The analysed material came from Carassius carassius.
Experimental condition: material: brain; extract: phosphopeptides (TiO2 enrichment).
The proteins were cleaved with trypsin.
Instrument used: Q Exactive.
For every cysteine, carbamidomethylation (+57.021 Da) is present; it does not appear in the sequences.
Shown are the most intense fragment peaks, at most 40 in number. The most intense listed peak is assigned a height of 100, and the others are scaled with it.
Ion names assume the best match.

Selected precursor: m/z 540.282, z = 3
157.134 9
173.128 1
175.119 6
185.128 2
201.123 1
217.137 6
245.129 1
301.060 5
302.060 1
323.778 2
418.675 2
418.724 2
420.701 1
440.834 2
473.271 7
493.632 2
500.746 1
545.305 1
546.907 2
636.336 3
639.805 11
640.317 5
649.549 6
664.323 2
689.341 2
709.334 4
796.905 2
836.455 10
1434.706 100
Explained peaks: 175.12: y1+ +R | 545.31: y4+ +QIE | 639.81: y10++ | 689.34: y11++ +V | 1434.71: y12+ +G | 185.13: b2+ +AI | 709.33: y12-NH3++ | 157.13: a2+
Top hit: AIGVSNFNRDQIER
Probability: 90%
Modifications: none | Elemental formula: C68H111N23O23 | Intensity explained: 68% | Observed mass: 1617.824 Da